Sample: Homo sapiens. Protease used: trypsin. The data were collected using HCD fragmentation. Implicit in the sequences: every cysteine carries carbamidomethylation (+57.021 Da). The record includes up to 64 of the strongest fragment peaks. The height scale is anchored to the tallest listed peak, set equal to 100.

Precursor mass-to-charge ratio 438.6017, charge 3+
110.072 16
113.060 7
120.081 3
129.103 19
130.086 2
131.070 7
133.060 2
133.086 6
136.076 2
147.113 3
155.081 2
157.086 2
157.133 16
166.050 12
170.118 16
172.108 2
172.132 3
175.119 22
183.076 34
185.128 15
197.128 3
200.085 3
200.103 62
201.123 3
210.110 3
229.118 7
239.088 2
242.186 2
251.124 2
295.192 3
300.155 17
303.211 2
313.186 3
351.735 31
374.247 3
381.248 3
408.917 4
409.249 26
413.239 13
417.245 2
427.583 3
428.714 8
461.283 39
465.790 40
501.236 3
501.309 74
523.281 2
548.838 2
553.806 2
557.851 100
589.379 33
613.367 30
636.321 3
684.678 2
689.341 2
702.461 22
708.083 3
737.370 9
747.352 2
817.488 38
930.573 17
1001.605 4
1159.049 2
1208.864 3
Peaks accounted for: 557.851: y10^2; 501.309: y9^2; 200.103: b2; 465.790: y8^2; 461.283: y4; 817.488: y7; 183.076: b2-NH3; 589.379: y5; 351.735: y6^2; 613.367: y11-NH3^2; 409.249: y7^2; 175.119: y1; 702.461: y6; 300.155: int(AID); 930.573: y8; 157.133: int(IA-CO); 185.128: int(IA); 413.239: int(IAID); 229.118: int(ID); 1001.605: y9; 295.192: y5^2; 374.247: y3; 201.123: int(ID-CO); 313.186: b3; 172.108: a2; 242.186: int(IK); 303.211: y2
Best match: AQIAIDIKSAKR, 99%
PTMs: none | Molecular formula: C57H104N18O17 | Mass error: +0.4 ppm | Matched intensity: 79% | Bond coverage: 10 of 11 | Source protein: Exosome RNA helicase MTR4 (MTREX, P42285) | Position in protein: 826-837 | Species: Homo sapiens